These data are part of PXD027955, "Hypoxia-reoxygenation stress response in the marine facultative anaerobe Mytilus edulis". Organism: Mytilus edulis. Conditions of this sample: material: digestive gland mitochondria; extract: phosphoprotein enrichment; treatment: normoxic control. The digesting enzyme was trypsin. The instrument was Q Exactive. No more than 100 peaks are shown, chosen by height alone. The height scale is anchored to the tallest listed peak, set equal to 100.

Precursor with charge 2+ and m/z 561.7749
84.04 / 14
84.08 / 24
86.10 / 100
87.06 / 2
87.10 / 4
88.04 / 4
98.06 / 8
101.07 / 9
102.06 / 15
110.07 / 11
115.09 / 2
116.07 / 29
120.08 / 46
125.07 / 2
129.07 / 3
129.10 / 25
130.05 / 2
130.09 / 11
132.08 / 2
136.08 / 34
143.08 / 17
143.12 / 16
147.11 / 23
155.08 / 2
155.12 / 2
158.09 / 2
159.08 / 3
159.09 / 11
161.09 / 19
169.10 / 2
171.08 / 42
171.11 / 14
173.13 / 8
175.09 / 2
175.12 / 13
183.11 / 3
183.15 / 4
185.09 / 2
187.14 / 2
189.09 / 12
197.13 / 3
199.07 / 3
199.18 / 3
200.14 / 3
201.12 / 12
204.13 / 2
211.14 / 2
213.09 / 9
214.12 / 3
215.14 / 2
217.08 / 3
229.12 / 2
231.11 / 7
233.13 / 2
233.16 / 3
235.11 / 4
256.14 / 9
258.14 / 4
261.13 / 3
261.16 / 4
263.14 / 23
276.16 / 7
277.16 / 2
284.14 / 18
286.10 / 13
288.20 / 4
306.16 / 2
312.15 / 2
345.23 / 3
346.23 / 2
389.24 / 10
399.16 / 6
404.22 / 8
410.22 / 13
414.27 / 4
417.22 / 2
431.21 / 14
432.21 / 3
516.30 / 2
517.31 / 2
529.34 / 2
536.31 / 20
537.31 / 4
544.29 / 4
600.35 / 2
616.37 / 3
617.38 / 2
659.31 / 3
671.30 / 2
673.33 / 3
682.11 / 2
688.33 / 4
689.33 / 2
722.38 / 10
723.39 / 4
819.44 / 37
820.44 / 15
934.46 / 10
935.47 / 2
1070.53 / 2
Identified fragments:
m/z 147.11: y1 +K
m/z 276.16: y2 +E
m/z 389.24: y3 +L
m/z 536.31: y4 +F
m/z 722.38: y5 +W
m/z 819.44: y6 +P
m/z 410.22: y6++
m/z 934.46: y7 +D
m/z 189.09: b2 +ST
m/z 129.10: y1-H2O
m/z 130.09: y1-NH3
m/z 258.14: y2-H2O
m/z 171.08: b2-H2O
m/z 286.10: b3-H2O
m/z 161.09: a2
m/z 185.09: internal DP-CO
m/z 199.07: internal TD-H2O
m/z 213.09: internal DP
m/z 217.08: internal TD
m/z 233.16: internal FL-CO
m/z 256.14: internal PW-CO
m/z 261.16: internal FL
m/z 284.14: internal PW
m/z 399.16: internal DPW
m/z 431.21: internal PWF
m/z 544.29: internal PWFL
m/z 673.33: internal PWFLE
m/z 84.04: imm(E-H2O)
m/z 84.08: imm(K-NH3)
m/z 86.10: imm(L/I)
m/z 88.04: imm(D)
m/z 102.06: imm(E)
m/z 120.08: imm(F)
m/z 159.09: imm(W)
m/z 87.10: imm(L/I) 13C
m/z 277.16: y2 13C
m/z 432.21: internal PWF 13C
m/z 537.31: y4 13C
m/z 723.39: y5 13C
m/z 820.44: y6 13C
m/z 935.47: y7 13C
Call: STDPWFLEK, 0.99
Mods: none
Molecular formula: C53H75N11O16
Calculated monoisotopic mass: 1121.5393 Da
Precursor mass error: -3.6 ppm
Backbone bonds with an ion: 7 of 8
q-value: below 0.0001
Order not fixed by the main ion series: S1-T2